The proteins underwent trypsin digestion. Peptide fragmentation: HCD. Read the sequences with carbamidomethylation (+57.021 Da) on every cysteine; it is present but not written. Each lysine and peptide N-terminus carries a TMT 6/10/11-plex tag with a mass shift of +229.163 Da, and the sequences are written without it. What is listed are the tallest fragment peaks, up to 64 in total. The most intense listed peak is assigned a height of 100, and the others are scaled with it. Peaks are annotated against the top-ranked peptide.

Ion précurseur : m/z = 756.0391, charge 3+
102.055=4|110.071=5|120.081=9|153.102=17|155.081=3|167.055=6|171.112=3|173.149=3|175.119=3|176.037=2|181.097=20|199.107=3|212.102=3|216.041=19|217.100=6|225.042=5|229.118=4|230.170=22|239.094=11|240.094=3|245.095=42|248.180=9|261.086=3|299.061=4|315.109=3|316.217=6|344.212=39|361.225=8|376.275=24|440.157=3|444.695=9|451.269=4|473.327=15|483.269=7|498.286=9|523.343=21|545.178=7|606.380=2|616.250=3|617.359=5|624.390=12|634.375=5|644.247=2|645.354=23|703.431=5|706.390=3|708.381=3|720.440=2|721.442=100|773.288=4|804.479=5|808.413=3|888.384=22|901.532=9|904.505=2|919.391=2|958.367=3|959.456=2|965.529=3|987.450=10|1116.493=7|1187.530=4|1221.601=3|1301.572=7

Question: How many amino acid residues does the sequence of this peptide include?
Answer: 15 residues in total.

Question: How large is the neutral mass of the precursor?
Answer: Applying (m/z − 1.00728) × 3 yields 2265.095 Da.

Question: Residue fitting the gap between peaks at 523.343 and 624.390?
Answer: The gap comes to 101.047. The residue that fits is threonine (T), residue mass 101.048.

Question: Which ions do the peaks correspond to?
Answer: y1 (376.275), y2 (523.343), y3 (624.390), y4 (721.442), y4^2+ (361.225), y6 (965.529), y6^2+ (483.269), b1 (344.212), b3 (498.286), b4 (645.354), b5 (888.384), b6 (987.450), b7 (1116.493), b8 (1187.530), b9 (1301.572), y3-18 (606.380), y4-18 (703.431), y5-64 (804.479), y6-64 (901.532), y6-64^2+ (451.269), a1 (316.217), a4 (617.359), a6 (959.456), internal PG (155.081), internal PT-28 (171.112), internal PT-18 (181.097), internal PT (199.107), internal NP (212.102), internal PM(+15.99)-28 (217.100), internal VE (229.118), internal PM(+15.99) (245.095), internal PGFY(+79.97) (545.178), internal PGFY(+79.97)V (644.247), internal PGFY(+79.97)VE (773.288), immonium E (102.055), immonium F (120.081), immonium Y(ph) (216.041), intact tag (230.170)

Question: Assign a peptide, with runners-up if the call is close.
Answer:
- NPGFY(+79.97)VEANPM(+15.99)PTFK (confident)

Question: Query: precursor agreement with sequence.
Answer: The computed m/z is 756.0388; the error is therefore +0.3 ppm.

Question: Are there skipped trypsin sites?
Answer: None were missed.

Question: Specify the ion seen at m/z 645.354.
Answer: Ion: b4. m/z: 645.354. Corresponds to the first 4 residues (NPGF), charge 1+.

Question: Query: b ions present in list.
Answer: b1, b3, b4, b5, b6, b7, b8 and b9.